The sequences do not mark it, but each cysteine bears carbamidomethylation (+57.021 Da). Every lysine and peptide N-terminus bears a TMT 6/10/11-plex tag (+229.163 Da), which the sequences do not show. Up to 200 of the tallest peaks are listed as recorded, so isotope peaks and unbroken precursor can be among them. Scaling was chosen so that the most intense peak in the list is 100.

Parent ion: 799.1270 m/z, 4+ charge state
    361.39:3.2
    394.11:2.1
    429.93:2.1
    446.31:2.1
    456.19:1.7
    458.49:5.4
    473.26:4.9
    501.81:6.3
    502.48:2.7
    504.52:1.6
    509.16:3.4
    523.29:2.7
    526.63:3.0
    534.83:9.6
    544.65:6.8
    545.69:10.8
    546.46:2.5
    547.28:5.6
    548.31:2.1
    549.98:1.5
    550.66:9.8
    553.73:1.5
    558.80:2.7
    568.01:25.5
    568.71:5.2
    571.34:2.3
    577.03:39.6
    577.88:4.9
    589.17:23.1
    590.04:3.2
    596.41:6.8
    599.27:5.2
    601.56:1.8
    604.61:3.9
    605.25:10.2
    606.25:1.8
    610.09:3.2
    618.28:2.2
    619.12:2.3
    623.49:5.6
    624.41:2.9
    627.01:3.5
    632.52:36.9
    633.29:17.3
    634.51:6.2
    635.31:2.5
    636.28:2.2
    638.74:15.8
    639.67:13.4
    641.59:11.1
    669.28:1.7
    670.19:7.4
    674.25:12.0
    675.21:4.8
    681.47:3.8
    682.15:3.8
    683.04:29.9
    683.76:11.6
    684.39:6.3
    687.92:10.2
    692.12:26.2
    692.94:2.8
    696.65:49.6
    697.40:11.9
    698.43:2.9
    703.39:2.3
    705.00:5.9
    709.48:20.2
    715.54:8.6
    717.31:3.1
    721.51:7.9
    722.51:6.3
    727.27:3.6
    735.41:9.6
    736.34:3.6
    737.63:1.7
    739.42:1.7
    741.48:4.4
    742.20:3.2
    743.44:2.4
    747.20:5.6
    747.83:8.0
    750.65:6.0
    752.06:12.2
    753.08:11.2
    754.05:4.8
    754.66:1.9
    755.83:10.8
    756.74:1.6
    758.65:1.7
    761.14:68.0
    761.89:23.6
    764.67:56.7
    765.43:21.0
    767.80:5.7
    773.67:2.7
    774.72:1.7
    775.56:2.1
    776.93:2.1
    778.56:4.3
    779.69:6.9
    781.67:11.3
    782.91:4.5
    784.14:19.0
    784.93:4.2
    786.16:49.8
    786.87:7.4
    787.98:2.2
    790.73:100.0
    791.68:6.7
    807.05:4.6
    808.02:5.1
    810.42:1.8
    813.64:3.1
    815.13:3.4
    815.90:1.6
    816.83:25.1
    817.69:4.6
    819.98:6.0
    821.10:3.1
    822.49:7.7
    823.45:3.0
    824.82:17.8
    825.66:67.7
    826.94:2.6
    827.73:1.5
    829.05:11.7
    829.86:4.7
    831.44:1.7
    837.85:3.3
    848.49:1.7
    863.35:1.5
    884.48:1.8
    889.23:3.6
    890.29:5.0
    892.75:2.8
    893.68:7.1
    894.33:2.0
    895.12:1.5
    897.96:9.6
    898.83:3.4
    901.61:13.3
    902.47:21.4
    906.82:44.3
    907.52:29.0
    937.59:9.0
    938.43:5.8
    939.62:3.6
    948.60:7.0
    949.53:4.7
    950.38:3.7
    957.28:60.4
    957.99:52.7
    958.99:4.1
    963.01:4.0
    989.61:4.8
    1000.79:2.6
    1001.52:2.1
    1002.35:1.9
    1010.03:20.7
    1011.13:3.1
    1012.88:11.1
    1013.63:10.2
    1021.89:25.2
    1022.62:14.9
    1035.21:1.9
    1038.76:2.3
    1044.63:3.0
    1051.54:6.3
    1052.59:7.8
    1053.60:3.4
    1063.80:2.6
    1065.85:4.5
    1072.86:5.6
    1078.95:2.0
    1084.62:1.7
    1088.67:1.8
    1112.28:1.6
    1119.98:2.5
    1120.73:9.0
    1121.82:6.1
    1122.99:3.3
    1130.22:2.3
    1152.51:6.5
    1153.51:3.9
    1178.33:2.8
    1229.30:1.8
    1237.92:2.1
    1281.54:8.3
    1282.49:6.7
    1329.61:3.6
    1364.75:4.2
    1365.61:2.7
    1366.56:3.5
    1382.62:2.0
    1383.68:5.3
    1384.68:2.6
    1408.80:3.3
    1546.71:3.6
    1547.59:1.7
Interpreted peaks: 761.14 [y12++] | 957.28 [y15++] | 764.67 [b12-H2O++] | 696.65 [y11++] | 906.82 [y14++] | 577.03 [b9++] | 1021.89 [y16++] | 824.82 [y13++] | 752.06 [y12-H2O++] | 550.66 [y13+++] | 735.41 [b5] | 937.59 [b7] | 1281.54 [b10] | 721.51 [y4] | 822.49 [b6] | 1282.49 [b10 M+1] | 1152.51 [b9] | 1051.54 [b8] | 938.43 [b7 M+1] | 547.28 [b3] | 1153.51 [b9 M+1] | 736.34 [b5 M+1] | 823.45 [b6 M+1] | 523.29 [y2] | 548.31 [b3 M+1] | 446.31 [b2] | 1382.62 [b11]
Best hit: SETSTSDNTETYQENTSSSGHPTFK, near certain, 99%
Molecular formula: C127[13C]8H207N33[15N]2O54
Mass error: +1.6 ppm
Explained intensity: 26%
Backbone bonds with an ion: 14 of 24
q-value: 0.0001
Source protein: E3 ubiquitin-protein ligase RNF138 (RNF138, Q8WVD3)
Order not shown by the fragments: S1-E2, S4-T5, N15-H21, P22-T23, F24-K25

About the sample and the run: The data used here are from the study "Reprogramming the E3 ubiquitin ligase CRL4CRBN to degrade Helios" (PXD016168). Species sampled: Homo sapiens. Experimental condition: run type: fraction series; strain: Jurkat; material: cells; health: T-cell acute lymphoblastic leukemia cell line; time: 4 hours; tmt channels: vehicle (DMSO) x3, ALV1 1 µM, ALV2 1 µM; fraction: 8. Proteins were digested with trypsin. Instrument: Orbitrap Fusion Lumos (fragmentation by CID). MS2 resolution: low (0.5 m/z tolerance).